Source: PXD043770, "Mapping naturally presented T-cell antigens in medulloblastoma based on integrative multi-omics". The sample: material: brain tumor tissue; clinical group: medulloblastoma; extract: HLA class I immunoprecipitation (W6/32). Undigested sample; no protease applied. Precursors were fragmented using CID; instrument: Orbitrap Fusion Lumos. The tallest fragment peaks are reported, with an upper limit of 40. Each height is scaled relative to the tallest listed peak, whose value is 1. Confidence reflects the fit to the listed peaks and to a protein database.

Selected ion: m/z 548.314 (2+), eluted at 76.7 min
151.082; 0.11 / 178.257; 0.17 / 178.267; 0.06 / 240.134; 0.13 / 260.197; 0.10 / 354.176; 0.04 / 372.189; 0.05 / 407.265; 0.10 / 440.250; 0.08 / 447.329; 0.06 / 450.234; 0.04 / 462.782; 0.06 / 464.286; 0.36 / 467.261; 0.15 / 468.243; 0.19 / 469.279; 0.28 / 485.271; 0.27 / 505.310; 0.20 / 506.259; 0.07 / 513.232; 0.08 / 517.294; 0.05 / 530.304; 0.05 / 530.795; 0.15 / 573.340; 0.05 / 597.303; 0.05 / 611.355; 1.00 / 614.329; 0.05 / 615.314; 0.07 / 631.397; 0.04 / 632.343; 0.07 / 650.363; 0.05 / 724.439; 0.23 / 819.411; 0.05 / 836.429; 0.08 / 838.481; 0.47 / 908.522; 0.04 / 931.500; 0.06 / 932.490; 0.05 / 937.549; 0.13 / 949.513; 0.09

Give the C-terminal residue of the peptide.
K = lysine.

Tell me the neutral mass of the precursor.
Take the m/z, subtract 1.00728, multiply what remains by 2, and you get 1094.613 Da.

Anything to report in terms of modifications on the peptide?
None.

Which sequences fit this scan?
{"GTVNIFGFLK": "confident"}

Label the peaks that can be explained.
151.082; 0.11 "none" / 178.257; 0.17 "none" / 178.267; 0.06 "none" / 240.134; 0.13 "b3-H2O" / 260.197; 0.10 "y2" / 354.176; 0.04 "b4-H2O" / 372.189; 0.05 "b4" / 407.265; 0.10 "y3" / 440.250; 0.08 "none" / 447.329; 0.06 "none" / 450.234; 0.04 "none" / 462.782; 0.06 "none" / 464.286; 0.36 "y4" / 467.261; 0.15 "b5-H2O" / 468.243; 0.19 "b5-NH3" / 469.279; 0.28 "y8 2+" / 485.271; 0.27 "b5" / 505.310; 0.20 "none" / 506.259; 0.07 "none" / 513.232; 0.08 "none" / 517.294; 0.05 "none" / 530.304; 0.05 "none" / 530.795; 0.15 "none" / 573.340; 0.05 "none" / 597.303; 0.05 "none" / 611.355; 1.00 "y5" / 614.329; 0.05 "b6-H2O" / 615.314; 0.07 "b6-NH3" / 631.397; 0.04 "none" / 632.343; 0.07 "b6" / 650.363; 0.05 "none" / 724.439; 0.23 "y6" / 819.411; 0.05 "b8-NH3" / 836.429; 0.08 "b8" / 838.481; 0.47 "y7" / 908.522; 0.04 "none" / 931.500; 0.06 "b9-H2O" / 932.490; 0.05 "b9-NH3" / 937.549; 0.13 "y8" / 949.513; 0.09 "b9"

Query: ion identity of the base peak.
The peak at m/z 611.355 is assigned to y5, which represents the last 5 residues (FGFLK), charge 1+.